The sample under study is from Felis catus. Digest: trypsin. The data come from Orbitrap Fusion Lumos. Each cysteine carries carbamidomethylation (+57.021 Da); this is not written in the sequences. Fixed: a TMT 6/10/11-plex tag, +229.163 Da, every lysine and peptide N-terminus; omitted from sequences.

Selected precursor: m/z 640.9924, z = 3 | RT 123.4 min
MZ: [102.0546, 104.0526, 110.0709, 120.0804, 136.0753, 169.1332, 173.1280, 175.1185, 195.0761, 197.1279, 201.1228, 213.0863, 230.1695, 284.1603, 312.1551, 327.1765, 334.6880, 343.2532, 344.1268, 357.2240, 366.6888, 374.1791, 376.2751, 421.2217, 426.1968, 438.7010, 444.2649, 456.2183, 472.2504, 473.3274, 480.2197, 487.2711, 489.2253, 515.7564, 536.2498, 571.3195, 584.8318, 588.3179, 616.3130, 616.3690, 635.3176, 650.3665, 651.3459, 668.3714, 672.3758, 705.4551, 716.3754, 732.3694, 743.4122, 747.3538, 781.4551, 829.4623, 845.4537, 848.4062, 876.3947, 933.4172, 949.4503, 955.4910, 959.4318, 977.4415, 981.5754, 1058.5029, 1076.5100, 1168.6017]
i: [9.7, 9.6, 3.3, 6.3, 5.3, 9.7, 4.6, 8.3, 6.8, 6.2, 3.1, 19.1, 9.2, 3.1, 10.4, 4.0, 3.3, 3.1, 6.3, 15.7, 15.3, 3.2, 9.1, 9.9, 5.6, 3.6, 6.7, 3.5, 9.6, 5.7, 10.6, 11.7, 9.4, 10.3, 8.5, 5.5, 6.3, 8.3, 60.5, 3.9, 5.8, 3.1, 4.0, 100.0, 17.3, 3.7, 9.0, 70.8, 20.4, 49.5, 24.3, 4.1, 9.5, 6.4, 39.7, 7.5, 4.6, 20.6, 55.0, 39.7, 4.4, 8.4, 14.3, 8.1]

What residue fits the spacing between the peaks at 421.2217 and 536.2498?
The residue matching the gap of 115.0281 is aspartate (D), residue mass 115.0269.

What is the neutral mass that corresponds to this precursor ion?
1919.955 Da, found by subtracting 1.00728 from the m/z and multiplying the difference by 3.

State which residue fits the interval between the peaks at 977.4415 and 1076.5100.
The peaks are 99.0685 apart, matching valine (V) with residue mass 99.0684.

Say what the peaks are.
y1 = 175.1185, y3 = 421.2217, y4 = 536.2498, y5 = 635.3176, y6 = 732.3694, y6^2 = 366.6888, y7 = 845.4537, b3 = 487.2711, b4 = 616.3130, b5 = 747.3538, b6 = 876.3947, b7 = 977.4415, b8 = 1076.5100, y3-CH4SO = 357.2240, y4-CH4SO = 472.2504, y5-CH4SO = 571.3195, y6-CH4SO = 668.3714, y6-CH4SO^2 = 334.6880, y7-CH4SO = 781.4551, y9-CH4SO = 981.5754, b7-H2O = 959.4318, b8-H2O = 1058.5029, a4 = 588.3179, a6 = 848.4062, a7 = 949.4503, internal PV-CO = 169.1332, internal TV-CO = 173.1280, internal PV = 197.1279, internal TV = 201.1228, internal PVD = 312.1551, imm(E) = 102.0546, imm(M) = 104.0526, intact tag = 230.1695

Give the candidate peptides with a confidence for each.
GAEEMETVIPVDVM[Oxidation]R
Estimated probability: 99%

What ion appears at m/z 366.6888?
You are looking at y6^2 at m/z 366.6888, which corresponds to the last 6 residues (PVDVMR), charge 2+.